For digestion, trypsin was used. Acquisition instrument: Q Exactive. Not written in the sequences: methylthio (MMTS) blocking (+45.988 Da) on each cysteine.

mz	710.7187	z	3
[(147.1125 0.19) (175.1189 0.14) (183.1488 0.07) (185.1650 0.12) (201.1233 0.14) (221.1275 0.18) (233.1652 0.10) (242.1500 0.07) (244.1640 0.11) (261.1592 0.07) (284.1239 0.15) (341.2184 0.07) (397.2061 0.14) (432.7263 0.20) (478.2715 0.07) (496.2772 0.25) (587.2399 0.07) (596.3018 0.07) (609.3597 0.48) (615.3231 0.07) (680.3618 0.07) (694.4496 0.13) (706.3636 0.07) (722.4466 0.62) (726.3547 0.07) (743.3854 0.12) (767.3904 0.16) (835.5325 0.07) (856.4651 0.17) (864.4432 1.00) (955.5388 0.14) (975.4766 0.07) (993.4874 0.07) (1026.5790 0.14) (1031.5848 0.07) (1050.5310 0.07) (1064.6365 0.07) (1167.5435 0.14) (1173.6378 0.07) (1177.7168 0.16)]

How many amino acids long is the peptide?
It has 20 residues.

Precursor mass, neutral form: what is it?
Result 2129.134 Da; calc: (m/z − 1.00728) × 3.

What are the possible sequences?
IPADLVLLQSSEPSGESFIK 98%

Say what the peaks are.
147.1125 = y1, 183.1488 = a2, 233.1652 = internal FI-28, 242.1500 = internal LQ, 261.1592 = internal FI, 284.1239 = internal PAD, 397.2061 = b4, 432.7263 = y8^2+, 496.2772 = internal PADLV, 609.3597 = b6, 680.3618 = y6, 694.4496 = a7, 722.4466 = b7, 767.3904 = y7, 835.5325 = b8, 864.4432 = y8, 975.4766 = y9-18, 993.4874 = y9, 1167.5435 = y11

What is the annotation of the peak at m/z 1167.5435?
The ion y11 gives the peak at m/z 1167.5435; it corresponds to the last 11 residues (SSEPSGESFIK), charge 1+.